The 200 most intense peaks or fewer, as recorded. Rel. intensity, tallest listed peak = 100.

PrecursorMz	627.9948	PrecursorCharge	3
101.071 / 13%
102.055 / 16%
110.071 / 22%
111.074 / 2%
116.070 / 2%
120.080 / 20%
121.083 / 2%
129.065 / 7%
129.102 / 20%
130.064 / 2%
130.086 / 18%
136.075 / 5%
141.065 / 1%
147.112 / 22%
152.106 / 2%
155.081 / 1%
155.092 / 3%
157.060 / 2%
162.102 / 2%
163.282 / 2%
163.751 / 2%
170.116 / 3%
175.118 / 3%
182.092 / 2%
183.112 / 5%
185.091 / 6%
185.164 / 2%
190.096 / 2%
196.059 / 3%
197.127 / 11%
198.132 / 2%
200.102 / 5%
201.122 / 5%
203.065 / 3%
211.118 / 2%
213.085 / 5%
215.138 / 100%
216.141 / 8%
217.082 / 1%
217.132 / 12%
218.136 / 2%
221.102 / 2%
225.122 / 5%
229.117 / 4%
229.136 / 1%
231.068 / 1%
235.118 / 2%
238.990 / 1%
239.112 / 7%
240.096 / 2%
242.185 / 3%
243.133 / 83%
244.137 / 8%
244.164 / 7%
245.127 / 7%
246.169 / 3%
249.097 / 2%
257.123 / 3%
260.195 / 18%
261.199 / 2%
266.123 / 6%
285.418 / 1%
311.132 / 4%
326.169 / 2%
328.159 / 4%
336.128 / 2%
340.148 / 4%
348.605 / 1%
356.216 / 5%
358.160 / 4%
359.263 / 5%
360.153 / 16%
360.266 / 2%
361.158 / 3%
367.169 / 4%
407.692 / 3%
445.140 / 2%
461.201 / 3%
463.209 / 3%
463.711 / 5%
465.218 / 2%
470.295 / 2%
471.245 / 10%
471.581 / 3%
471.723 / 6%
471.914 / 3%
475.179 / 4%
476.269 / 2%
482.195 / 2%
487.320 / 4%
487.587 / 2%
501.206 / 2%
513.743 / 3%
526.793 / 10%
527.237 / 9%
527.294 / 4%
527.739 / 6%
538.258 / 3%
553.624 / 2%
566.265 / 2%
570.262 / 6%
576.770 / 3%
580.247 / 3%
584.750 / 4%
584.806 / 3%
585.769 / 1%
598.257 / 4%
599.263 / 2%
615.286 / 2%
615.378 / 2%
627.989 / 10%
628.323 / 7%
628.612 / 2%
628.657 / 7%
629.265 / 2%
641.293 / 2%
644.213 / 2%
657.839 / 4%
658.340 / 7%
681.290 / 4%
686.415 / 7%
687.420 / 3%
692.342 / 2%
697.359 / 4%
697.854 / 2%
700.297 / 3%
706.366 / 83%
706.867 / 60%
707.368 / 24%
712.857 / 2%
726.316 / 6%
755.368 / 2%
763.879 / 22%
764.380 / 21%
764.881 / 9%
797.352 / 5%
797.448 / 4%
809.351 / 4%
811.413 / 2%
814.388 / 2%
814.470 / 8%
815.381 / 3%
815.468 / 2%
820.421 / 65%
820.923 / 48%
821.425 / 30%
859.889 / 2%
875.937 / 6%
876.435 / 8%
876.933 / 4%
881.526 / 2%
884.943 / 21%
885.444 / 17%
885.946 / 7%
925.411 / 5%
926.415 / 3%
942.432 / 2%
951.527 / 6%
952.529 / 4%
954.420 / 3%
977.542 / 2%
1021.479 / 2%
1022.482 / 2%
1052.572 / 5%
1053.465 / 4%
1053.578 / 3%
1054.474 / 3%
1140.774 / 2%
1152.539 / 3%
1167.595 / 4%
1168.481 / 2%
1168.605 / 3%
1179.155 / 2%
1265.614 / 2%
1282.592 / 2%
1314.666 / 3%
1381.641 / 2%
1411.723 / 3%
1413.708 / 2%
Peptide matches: {"IELDPFDTHQAQQVLK": "99%"}
PTMs: none; Matched intensity: 81%; Bonds covered: 15 of 15; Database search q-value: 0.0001; Protein: BMA-DAB-1 (Bma-dab-1, A0A0I9N9D1); Protein positions: 466-481; Observed mass: 1880.963 Da
Peaks accounted for: Imm-Q (101.07), Imm-E (102.06), Imm-H (110.07), Imm-H+i (111.07), Imm-F (120.08), Imm-F+i (121.08), y(1)-H2O (129.10), y(1)-NH3 (130.09), y(1) (147.11), internal DP-CO (185.09), internal QA (200.10), internal LD-CO (201.12), internal TH-CO (211.12), internal DP (213.09), a(2) (215.14), a(2)+i (216.14), internal DT (217.08), internal PF-CO (217.13), internal PF-CO+i (218.14), internal TH-H2O (221.10), b(2)-H2O (225.12), internal LD (229.12), internal TH (239.11), y(2)-H2O (242.19), b(2) (243.13), b(2)+i (244.14), y(4)^2 (244.16), internal PF (245.13), internal QQ (257.12), y(2) (260.20), y(2)+i (261.20), internal HQ (266.12), internal LDP (326.17), internal QAQ (328.16), internal ELD-H2O (340.15), b(3) (356.22), internal ELD (358.16), y(3) (359.26), internal DPF (360.15), y(3)+i (360.27), internal DPF+i (361.16), internal THQ (367.17), internal PFDT (461.20), internal HQAQ (465.22), y(4)-NH3 (470.30), b(4) (471.25), internal DPFD (475.18), y(8)^2 (476.27), internal DTHQ (482.20), y(4) (487.32), internal FDTH (501.21), y(9)^2 (526.79), y(9)^2+i (527.29), internal PFDTH (598.26), internal PFDTH+i (599.26), y(5) (615.38), precursor^3 (627.99), precursor^3+i (628.32), precursor^3+2i (628.66), y(11)^2 (657.84), y(6) (686.42), y(6)+i (687.42), y(12)^2 (706.37), y(12)^2+i (706.87), y(12)^2+2i (707.37), internal PFDTHQ (726.32), y(13)-NH3^2 (755.37), y(13)^2 (763.88), y(13)^2+i (764.38), y(13)^2+2i (764.88), y(7)-NH3 (797.45), y(14)-H2O^2 (811.41), y(7) (814.47), y(7)+i (815.47), y(14)^2 (820.42), y(14)^2+i (820.92), y(14)^2+2i (821.43), y(15)-H2O^2 (875.94), y(15)-NH3^2 (876.44), y(15)-NH3^2+i (876.93), y(15)^2 (884.94), y(15)^2+i (885.44), y(15)^2+2i (885.95), y(8) (951.53), y(8)+i (952.53), y(9) (1052.57), y(9)+i (1053.58), y(10) (1167.60), y(10)+i (1168.61), y(11) (1314.67), y(12) (1411.72)

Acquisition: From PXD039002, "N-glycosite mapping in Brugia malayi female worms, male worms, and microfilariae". The sample comes from Brugia malayi. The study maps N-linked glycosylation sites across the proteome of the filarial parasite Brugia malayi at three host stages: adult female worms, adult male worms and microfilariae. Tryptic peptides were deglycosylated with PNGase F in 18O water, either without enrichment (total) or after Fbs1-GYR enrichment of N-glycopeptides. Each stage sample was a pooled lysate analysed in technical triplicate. Conditions of this sample: material: whole worms; time: adult male; treatment: PNGase F deglycosylation in 18O water; extract: total tryptic peptides (no enrichment). The digestion used trypsin. For these measurements the instrument was Q Exactive.